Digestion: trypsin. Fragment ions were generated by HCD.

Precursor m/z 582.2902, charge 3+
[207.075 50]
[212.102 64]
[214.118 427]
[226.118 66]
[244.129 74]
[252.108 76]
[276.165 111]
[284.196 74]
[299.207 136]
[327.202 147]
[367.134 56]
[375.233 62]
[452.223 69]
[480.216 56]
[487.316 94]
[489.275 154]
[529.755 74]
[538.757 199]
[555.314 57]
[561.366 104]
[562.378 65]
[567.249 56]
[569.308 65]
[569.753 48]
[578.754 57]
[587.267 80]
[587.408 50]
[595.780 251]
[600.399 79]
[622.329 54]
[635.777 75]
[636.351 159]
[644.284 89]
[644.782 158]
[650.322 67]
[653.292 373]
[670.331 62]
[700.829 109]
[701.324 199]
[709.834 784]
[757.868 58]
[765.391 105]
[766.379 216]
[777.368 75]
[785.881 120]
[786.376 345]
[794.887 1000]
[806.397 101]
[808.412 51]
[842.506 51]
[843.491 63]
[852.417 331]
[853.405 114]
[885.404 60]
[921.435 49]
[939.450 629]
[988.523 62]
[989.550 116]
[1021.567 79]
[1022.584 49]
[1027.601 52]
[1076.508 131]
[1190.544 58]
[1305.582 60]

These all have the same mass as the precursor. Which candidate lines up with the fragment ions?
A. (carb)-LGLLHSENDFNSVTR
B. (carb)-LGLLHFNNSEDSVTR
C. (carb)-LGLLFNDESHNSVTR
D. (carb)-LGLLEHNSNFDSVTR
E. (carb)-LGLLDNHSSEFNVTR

Best fit: E
Series b and y, matched ions: 10 for A, 10 for B, 10 for C, 10 for D and 20 for E.

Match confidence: confident
Peak assignments: y(2)+ 276.165 | y(3)+ 375.233 | y(4)+ 489.275 | y(5)+ 636.351 | y(6)+ 765.391 | y(7)+ 852.417 | y(8)+ 939.450 | y(9)+ 1076.508 | y(9)++ 538.757 | y(10)+ 1190.544 | y(10)++ 595.780 | y(11)+ 1305.582 | y(11)++ 653.292 | y(12)++ 709.834 | y(13)++ 766.379 | y(14)++ 794.887 | b(2)+ 214.118 | b(3)+ 327.202 | b(5)+ 555.314 | b(14)++ 785.881 | y(8)-H2O+ 921.435 | y(9)-H2O++ 529.755 | y(10)-NH3++ 587.267 | y(11)-H2O++ 644.284 | y(11)-NH3++ 644.782 | y(12)-H2O++ 700.829 | y(12)-NH3++ 701.324 | y(13)-NH3++ 757.868 | y(14)-NH3++ 786.376 | b(14)-NH3++ 777.368 | a(3)+ 299.207 | internal-NH 252.108 | internal-GLL 284.196 | internal-DNH 367.134 | internal-LDNH 480.216